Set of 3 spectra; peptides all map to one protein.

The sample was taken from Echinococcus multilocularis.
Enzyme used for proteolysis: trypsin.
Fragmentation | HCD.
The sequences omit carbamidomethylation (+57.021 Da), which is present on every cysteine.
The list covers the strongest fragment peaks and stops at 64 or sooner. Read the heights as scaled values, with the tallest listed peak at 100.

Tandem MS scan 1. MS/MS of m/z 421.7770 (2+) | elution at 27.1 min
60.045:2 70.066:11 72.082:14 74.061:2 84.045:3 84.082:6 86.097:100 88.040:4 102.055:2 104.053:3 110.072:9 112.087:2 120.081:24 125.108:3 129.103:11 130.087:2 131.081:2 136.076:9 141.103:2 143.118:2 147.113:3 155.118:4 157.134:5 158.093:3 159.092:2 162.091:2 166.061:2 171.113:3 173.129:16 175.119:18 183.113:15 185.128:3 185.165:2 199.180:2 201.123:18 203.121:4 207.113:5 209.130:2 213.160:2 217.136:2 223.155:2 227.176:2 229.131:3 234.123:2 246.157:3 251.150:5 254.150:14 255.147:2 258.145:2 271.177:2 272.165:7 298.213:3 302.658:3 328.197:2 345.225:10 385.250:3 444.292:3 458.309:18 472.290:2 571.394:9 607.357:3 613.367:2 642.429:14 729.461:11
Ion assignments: y1 +R = 175.119 | y2 +A = 246.157 | y3 +V = 345.225 | y4 +L = 458.309 | y5 +L = 571.394 | y6 +A = 642.429 | y7 +S = 729.461 | b2 +LS = 201.123 | y1-NH3 = 158.093 | y2-NH3 = 229.131 | y3-NH3 = 328.197 | b2-H2O = 183.113 | b3-H2O = 254.150 | a2 = 173.129 | VA-CO internal = 143.118 | AL-CO internal = 157.134 | VA internal = 171.113 | AL internal = 185.128 | LV-CO internal = 185.165 | LL-CO internal = 199.180 | LV internal = 213.160 | LL internal = 227.176 | ALL internal = 298.213 | imm(S) = 60.045 | imm(V) = 72.082 | imm(L/I) = 86.097 | imm(R-NH3) = 112.087
Possible sequences:
  LSALLVAR 99%

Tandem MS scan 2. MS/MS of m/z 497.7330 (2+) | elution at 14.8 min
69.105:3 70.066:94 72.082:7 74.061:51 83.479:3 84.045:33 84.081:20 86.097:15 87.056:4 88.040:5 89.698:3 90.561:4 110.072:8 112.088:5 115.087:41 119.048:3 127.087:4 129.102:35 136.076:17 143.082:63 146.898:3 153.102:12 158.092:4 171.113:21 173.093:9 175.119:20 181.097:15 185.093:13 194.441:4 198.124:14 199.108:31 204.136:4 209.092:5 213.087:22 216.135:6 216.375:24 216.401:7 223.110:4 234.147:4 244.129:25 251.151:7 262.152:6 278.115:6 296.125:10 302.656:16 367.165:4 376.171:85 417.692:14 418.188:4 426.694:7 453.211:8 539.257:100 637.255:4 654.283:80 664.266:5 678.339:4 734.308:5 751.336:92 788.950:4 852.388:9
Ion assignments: y1 +R = 175.119 | y2 +S = 262.152 | y4 +YN = 539.257 | y5 +D = 654.283 | y6 +P = 751.336 | y6++ = 376.171 | y7 +T = 852.388 | y7++ = 426.694 | b2 +AA = 143.082 | b3 +T = 244.129 | y1-NH3 = 158.092 | y5-NH3 = 637.255 | y6-NH3 = 734.308 | y6-H2O++ = 367.165 | y7-H2O++ = 417.692 | y8-H2O++ = 453.211 | a2 = 115.087 | a3 = 216.135 | TP-CO internal = 171.113 | AT internal = 173.093 | TP-H2O internal = 181.097 | PD-CO internal = 185.093 | TP internal = 199.108 | PD internal = 213.087 | YN internal = 278.115 | imm(P) = 70.066 | imm(T) = 74.061 | imm(N) = 87.056 | imm(D) = 88.040 | imm(R-NH3) = 112.088 | imm(Y) = 136.076
Possible sequences:
  AATPDYNSR 99%

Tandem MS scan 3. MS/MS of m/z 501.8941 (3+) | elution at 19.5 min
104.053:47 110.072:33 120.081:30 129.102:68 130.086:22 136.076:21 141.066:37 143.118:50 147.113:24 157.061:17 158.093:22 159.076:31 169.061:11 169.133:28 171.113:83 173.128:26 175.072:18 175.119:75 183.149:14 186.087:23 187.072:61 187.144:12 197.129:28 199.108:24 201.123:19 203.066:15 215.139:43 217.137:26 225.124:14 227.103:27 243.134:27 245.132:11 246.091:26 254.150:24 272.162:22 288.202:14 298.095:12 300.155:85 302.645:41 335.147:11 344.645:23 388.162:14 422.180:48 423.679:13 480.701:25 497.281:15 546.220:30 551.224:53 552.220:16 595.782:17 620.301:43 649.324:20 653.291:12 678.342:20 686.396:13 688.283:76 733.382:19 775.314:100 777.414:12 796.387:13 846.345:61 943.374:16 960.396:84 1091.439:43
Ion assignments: y1 +R = 175.119 | y2 +C = 335.147 | y3 +S = 422.180 | y4 +E = 551.224 | y5 +H = 688.283 | y5++ = 344.645 | y6 +S = 775.314 | y6++ = 388.162 | y7 +A = 846.345 | y7++ = 423.679 | y8 +N = 960.396 | y8++ = 480.701 | y9 +M = 1091.439 | y9++ = 546.220 | b2 +LG = 171.113 | b3 +E = 300.155 | y1-NH3 = 158.093 | y8-NH3 = 943.374 | a2 = 143.118 | a3 = 272.162 | AS-H2O internal = 141.066 | AS internal = 159.076 | GE-H2O internal = 169.061 | NA internal = 186.087 | GE internal = 187.072 | EL-CO internal = 215.139 | LM-CO internal = 217.137 | EL-H2O internal = 225.124 | EL internal = 243.134 | LM internal = 245.132 | MN internal = 246.091 | imm(M) = 104.053 | imm(H) = 110.072
Possible sequences:
  LGELMNASHESCR 99%

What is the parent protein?
N acetylgalactosamine kinase (A0A068YA71).

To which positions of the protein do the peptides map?
LSALLVAR (17-24), AATPDYNSR (250-258), LGELMNASHESCR (362-374).

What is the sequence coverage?
The peptides include 30 of the 458 residues of the protein (7%).